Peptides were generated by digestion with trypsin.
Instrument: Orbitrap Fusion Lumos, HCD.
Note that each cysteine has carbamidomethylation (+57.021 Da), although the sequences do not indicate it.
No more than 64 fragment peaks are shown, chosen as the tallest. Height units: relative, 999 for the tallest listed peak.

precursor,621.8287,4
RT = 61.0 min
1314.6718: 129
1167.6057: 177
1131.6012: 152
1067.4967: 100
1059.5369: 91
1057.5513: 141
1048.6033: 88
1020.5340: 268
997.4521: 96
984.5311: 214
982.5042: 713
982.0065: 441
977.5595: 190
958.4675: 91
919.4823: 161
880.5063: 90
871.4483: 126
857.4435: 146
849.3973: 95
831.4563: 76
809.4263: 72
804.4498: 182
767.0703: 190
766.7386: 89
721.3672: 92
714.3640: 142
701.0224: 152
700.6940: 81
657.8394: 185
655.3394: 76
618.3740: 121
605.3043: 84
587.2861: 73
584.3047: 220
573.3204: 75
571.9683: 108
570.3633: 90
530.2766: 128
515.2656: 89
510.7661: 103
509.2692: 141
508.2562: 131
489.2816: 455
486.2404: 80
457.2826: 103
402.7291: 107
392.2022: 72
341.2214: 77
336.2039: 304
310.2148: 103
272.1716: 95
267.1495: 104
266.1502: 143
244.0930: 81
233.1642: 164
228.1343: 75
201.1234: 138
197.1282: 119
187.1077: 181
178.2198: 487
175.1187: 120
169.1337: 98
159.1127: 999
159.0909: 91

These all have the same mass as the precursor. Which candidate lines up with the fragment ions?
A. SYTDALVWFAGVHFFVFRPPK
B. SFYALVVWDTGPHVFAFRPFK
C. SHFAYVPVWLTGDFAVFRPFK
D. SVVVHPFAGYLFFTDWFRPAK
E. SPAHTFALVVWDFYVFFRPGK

D, which is SVVVHPFAGYLFFTDWFRPAK. Matched b and y ion counts: 1 for A, 0 for B, 0 for C, 15 for D and 1 for E.

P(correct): 0.99
Interpreted peaks:
159.09,immonium W
159.11,a2
187.11,b2
201.12,y2-NH3
336.20,internal-VVH
402.73,y6++
510.77,y8++
584.30,y9++
618.37,y5
657.84,y10++
700.69,y17+++
701.02,y17+++ 13C
766.74,y19+++
767.07,y19+++ 13C
804.45,y6
919.48,y7
982.01,y16++
982.50,y16++ 13C
1020.53,y8
1057.55,b10
1167.61,y9
1314.67,y10